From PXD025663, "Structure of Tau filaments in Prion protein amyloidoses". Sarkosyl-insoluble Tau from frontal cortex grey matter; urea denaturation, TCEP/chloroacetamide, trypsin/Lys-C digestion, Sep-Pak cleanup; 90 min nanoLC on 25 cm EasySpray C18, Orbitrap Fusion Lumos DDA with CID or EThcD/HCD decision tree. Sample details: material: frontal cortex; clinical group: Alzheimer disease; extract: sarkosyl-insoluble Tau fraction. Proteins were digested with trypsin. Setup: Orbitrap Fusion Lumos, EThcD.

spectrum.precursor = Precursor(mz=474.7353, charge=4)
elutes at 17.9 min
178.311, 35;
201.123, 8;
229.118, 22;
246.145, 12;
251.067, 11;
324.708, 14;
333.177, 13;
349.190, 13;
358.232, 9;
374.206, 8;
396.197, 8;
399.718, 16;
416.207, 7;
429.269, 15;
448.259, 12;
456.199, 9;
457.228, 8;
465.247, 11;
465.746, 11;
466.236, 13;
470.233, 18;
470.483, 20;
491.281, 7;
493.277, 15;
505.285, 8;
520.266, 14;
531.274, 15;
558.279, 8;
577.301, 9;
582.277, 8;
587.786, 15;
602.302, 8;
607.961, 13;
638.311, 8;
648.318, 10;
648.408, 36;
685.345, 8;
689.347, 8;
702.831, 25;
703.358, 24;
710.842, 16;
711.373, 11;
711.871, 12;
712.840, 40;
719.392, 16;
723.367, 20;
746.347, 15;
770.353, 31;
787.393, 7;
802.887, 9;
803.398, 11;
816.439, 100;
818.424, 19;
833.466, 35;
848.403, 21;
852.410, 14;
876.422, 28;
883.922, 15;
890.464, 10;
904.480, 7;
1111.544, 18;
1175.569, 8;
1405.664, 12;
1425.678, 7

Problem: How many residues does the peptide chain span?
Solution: The peptide is 16 residues long.

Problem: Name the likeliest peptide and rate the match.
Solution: QFLSETEKMSPEDRAK
Match probability: 99%
Could also be: none close

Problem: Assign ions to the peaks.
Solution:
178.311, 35 [?];
201.123, 8 [y2-NH3];
229.118, 22 [?];
246.145, 12 [?];
251.067, 11 [?];
324.708, 14 [?];
333.177, 13 [?];
349.190, 13 [?];
358.232, 9 [z3];
374.206, 8 [?];
396.197, 8 [?];
399.718, 16 [?];
416.207, 7 [?];
429.269, 15 [?];
448.259, 12 [?];
456.199, 9 [?];
457.228, 8 [?];
465.247, 11 [?];
465.746, 11 [?];
466.236, 13 [?];
470.233, 18 [precursor-H2O++++];
470.483, 20 [precursor-NH3++++];
491.281, 7 [?];
493.277, 15 [c4];
505.285, 8 [?];
520.266, 14 [?];
531.274, 15 [y9++];
558.279, 8 [?];
577.301, 9 [?];
582.277, 8 [b10-H2O++];
587.786, 15 [z10++];
602.302, 8 [z5];
607.961, 13 [?];
638.311, 8 [z11++];
648.318, 10 [c11++];
648.408, 36 [?];
685.345, 8 [?];
689.347, 8 [?];
702.831, 25 [z12++];
703.358, 24 [?];
710.842, 16 [y12++];
711.373, 11 [?];
711.871, 12 [?];
712.840, 40 [c12++];
719.392, 16 [?];
723.367, 20 [c6];
746.347, 15 [z13++];
770.353, 31 [c13++];
787.393, 7 [z7+H];
802.887, 9 [z14++];
803.398, 11 [?];
816.439, 100 [?];
818.424, 19 [?];
833.466, 35 [?];
848.403, 21 [c14++];
852.410, 14 [c7];
876.422, 28 [z15++];
883.922, 15 [c15++];
890.464, 10 [?];
904.480, 7 [?];
1111.544, 18 [c9];
1175.569, 8 [z10+H];
1405.664, 12 [z12+H];
1425.678, 7 [?]